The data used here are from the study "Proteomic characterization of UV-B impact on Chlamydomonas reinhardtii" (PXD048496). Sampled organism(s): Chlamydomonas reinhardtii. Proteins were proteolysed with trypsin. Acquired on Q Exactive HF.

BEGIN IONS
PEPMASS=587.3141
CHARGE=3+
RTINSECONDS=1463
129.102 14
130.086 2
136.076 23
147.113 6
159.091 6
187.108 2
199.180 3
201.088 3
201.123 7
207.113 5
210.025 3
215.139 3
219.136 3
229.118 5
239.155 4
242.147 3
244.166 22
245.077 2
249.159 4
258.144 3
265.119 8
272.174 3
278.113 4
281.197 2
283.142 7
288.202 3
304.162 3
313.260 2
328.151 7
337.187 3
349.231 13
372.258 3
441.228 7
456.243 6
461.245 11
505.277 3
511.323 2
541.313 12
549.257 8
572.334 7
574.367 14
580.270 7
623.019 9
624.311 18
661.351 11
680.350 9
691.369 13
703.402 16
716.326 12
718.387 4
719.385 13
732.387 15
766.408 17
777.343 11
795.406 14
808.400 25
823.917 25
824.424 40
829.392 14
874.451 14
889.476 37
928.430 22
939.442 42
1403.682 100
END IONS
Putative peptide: IDEEGRVIEFAEKPK
Estimated probability: 0.90
Modifications: none; Formula: C78H126N20O26; Error: +3.0 ppm; Intensity explained: 21%; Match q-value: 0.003; Protein: Glucose-1-phosphate adenylyltransferase (STA6, Q9LLL6); Protein positions: 250-264; Protein's organism: Chlamydomonas reinhardtii; Observed mass: 1758.920 Da; Order taken from the database: E3-F10, A11-E12
Fragment matches:
y1	147.113
y2	244.166
y3	372.258
y5	572.334
y13++	766.408
y14++	823.917
b2	229.118
y1-H2O	129.102
y1-NH3	130.086
y4-H2O++	242.147
a2	201.123
y14++ isotope	824.424